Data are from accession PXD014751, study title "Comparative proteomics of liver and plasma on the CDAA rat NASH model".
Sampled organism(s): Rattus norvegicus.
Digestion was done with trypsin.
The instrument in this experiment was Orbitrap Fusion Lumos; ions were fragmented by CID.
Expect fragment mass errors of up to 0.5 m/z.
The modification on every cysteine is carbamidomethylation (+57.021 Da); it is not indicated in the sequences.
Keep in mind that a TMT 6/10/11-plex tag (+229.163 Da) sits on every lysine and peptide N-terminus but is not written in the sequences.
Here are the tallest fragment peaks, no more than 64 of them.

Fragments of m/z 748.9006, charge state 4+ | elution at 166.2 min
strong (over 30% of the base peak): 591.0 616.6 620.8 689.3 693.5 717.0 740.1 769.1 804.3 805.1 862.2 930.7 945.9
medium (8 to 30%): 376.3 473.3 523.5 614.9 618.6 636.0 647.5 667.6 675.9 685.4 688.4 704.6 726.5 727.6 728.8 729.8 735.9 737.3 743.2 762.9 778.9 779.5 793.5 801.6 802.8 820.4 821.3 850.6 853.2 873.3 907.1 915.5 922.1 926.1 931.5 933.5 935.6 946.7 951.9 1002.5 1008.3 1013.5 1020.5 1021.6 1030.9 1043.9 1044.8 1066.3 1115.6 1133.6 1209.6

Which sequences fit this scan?
CGIEMLSLHDAENLGKENFK [very strong]

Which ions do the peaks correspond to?
ion	m/z
y11++	862.2
y12+++	620.8
y12++	930.7
b10++	693.5
y10++	804.3
b4	689.3
y16+++ or y9++	769.1
y6++	591.0
y8++	704.6
b5	820.4
b8-H2O	1115.6
y14++	1030.9
b14++	907.1
b9++	636.0
b8	1133.6
b7-H2O	1002.5
b12++	793.5
b11++	728.8
b7	1020.5
y1	376.3
b6	933.5
b15++	935.6
b13++	850.6
y7++	647.5
b6-H2O	915.5
b5 isotope	821.3
y2	523.5

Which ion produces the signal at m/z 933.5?
m/z 933.5: b6, the first 6 residues (CGIEML), charge 1+.

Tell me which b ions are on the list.
b4, b5, b6, b7, b8, b9, b10, b11, b12, b13, b14 and b15.